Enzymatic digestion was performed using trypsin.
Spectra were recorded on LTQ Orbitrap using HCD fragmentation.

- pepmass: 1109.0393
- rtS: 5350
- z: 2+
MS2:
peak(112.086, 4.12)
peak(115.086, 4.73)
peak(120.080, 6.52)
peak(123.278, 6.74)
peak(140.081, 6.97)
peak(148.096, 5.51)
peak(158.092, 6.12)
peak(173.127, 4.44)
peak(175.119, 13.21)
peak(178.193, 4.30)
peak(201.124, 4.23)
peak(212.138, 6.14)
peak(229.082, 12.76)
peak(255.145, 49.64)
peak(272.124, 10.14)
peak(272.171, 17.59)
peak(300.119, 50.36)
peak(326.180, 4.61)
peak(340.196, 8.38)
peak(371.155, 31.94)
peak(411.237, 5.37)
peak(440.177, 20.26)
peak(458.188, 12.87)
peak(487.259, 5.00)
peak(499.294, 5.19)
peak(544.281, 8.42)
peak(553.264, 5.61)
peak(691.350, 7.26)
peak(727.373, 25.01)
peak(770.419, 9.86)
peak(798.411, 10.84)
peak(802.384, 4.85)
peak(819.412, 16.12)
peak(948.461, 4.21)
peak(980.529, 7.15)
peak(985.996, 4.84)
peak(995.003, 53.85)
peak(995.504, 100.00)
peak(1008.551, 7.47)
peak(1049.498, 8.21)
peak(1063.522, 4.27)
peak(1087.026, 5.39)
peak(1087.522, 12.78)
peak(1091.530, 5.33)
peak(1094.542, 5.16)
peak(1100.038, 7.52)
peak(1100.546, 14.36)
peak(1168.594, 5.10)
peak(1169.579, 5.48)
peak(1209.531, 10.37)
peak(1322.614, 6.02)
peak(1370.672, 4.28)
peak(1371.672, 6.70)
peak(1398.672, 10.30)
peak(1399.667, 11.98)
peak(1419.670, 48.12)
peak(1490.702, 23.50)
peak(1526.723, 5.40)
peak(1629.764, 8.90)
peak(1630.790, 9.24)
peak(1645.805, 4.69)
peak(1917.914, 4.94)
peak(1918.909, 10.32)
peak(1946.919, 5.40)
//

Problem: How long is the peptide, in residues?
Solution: Residue count: 21.

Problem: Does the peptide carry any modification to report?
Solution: Yes. Modification entry: acetylation on the N-terminus and carbamidomethylation on C11.

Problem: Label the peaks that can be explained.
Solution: {"995.504": "y19^2+ iso1", "995.003": "y19^2+", "300.119": "b3", "255.145": "y2-NH3", "1419.670": "y13", "371.155": "b4", "727.373": "b7", "1490.702": "y14", "440.177": "b5-H2O", "272.171": "y2", "819.412": "y8", "1100.546": "parent-H2O^2+ iso1", "175.119": "y1", "458.188": "b5", "229.082": "b2", "1399.667": "b13 iso1", "798.411": "b8", "1209.531": "y11", "1398.672": "b13", "272.124": "a3", "770.419": "a8", "1629.764": "y15-NH3", "544.281": "y6", "1049.498": "y10", "1100.038": "parent-H2O^2+", "1008.551": "b10", "691.350": "y7", "1371.672": "a13 iso1", "120.080": "F immonium", "158.092": "y1-NH3", "1322.614": "y12", "553.264": "b6-H2O", "1526.723": "b14", "487.259": "y5", "802.384": "y8-NH3", "985.996": "y19-H2O^2+", "326.180": "y3-NH3", "173.127": "internal SL-CO", "1370.672": "a13", "201.124": "internal SL", "948.461": "y9", "112.086": "R-NH3 immonium"}

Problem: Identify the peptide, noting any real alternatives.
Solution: [Acetyl]-ADAASLRAPLC[Carbamidomethyl]TEQFGSGAPR
How sure: firm
Alternative assignments: n/a

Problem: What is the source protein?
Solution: RUS family member 1 (Rusf1, Q91W34), residues 2 to 22.